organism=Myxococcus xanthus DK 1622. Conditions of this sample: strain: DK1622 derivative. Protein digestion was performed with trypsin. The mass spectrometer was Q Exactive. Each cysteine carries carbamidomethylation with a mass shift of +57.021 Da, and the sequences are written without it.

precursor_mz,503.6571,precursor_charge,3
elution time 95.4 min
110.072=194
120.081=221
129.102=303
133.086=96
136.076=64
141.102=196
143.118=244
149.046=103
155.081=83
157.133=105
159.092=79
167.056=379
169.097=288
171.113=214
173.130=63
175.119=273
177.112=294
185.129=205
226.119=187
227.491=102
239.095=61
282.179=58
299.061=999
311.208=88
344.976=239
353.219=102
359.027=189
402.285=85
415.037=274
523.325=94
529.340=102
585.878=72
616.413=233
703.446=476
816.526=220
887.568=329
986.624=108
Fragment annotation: a2 (143.118), b2 (171.113), y1 (175.119), int. GPA (226.119), int. PAL (282.179), int. PALA (353.219), y3 (402.285), b6 (523.325), y10^2+ (529.340), y11^2+ (585.878), y5 (616.413), y6 (703.446), y7 (816.526), y8 (887.568), y9 (986.624)
Candidate: LGPALAVALSTLVKR (very strong)
Mods: none; Chemical formula: C69H125N19O18; Calculated mass: 1507.9450 Da; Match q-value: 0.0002; Observed mass: 1507.949 Da; Order taken from the database: L1-G2, P3-A4, T11-L12, V13-K14